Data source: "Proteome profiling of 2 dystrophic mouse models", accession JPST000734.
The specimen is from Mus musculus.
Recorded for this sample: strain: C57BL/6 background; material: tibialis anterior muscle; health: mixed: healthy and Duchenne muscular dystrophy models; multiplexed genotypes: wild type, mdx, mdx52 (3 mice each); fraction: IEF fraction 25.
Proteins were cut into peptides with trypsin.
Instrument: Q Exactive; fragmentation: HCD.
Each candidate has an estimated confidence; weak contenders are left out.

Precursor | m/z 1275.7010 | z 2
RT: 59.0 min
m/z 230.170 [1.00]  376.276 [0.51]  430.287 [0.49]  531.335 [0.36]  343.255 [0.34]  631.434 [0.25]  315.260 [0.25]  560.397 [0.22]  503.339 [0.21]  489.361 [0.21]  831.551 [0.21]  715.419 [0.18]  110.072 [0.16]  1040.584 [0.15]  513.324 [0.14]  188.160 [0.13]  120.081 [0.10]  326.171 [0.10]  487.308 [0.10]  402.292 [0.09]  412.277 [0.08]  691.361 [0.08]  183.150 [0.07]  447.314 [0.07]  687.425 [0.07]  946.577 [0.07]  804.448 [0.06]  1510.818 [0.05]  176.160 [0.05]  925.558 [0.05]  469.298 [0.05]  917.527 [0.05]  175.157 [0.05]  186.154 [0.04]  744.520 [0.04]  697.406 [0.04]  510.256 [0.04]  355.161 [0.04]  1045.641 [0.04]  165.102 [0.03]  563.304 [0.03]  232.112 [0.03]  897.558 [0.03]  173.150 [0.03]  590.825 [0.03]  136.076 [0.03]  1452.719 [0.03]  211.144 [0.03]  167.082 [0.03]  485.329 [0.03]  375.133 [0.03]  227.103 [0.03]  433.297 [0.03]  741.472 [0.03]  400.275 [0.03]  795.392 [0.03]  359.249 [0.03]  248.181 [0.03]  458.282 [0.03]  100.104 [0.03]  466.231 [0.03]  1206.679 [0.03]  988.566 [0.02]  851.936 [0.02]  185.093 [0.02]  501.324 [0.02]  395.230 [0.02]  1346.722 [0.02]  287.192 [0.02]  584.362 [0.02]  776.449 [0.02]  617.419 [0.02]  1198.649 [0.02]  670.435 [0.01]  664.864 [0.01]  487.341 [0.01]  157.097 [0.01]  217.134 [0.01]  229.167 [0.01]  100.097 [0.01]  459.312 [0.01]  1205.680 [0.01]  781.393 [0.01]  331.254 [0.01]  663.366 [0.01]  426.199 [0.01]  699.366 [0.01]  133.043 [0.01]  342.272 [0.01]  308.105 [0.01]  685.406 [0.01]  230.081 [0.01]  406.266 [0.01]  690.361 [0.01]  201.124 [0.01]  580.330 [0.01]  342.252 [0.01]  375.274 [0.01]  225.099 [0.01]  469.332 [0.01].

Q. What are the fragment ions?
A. 120.081: imm. F, 133.043: imm. C(cam), 157.097: internal-PS-CO, 167.082: internal-PS-H2O, 183.150: internal-PL-CO, 185.093: internal-PS, 201.124: internal-SI, 211.144: internal-PL, 230.170: tag ion, 308.105: internal-FC[Carbamidomethyl], 315.260: a1, 326.171: internal-PLD, 343.255: b1, 359.249: y1-NH3, 375.133: internal-C[Carbamidomethyl]VD, 376.276: y1, 395.230: internal-PSPL, 402.292: a2, 412.277: b2-H2O, 430.287: b2, 489.361: y2, 503.339: a3, 510.256: internal-PSPLD, 513.324: b3-H2O, 531.335: b3, 560.397: y3, 631.434: y4, 687.425: a5, 697.406: b5-H2O, 715.419: b5, 744.520: y5, 831.551: y6, 897.558: a7, 925.558: b7, 946.577: y7, 1040.584: b8, 1045.641: y8, 1198.649: b10, 1205.680: y9, 1510.818: y12

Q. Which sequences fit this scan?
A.
1) [TMT6plex]-LSTPSPLDGTFC[Carbamidomethyl]VDSIAALK[TMT6plex], very high, 99%